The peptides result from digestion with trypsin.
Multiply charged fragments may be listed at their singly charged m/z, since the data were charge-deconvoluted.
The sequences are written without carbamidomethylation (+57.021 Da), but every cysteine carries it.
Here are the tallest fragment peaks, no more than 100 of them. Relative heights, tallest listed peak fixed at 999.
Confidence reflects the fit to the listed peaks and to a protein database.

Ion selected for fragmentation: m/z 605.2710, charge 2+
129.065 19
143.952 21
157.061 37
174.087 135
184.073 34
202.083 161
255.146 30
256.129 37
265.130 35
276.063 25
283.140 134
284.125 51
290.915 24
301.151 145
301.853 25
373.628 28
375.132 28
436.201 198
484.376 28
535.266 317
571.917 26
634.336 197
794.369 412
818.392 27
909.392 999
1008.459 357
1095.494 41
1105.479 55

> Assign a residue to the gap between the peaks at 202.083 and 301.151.
Measured gap 99.068 versus residue mass 99.068: a match to valine (V).

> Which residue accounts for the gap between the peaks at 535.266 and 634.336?
The spacing of 99.070 matches valine (V), whose residue mass is 99.068.

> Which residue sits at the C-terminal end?
R, arginine.

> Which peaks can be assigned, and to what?
y3 at 436.20, y4 at 535.27, y5 at 634.34, y6 at 794.37, y7 at 909.39, y8 at 1008.46, y9 at 1095.49, b2 at 202.08, b3 at 301.15, b2-H2O at 184.07, b3-H2O at 283.14, b3-NH3 at 284.13, a2 at 174.09, internal DC at 276.06, internal VDC at 375.13

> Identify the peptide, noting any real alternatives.
NSVDCVVTCR
How sure: 99%
Runners-up: nothing close

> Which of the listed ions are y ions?
y3, y4, y5, y6, y7, y8 and y9.

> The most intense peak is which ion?
What appears at m/z 909.392 is y7, namely the last 7 residues (DCVVTCR), charge 1+.

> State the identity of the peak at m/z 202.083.
mz=202.083; ion=b2; description=the first 2 residues (NS), charge 1+

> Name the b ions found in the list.
b2 and b3.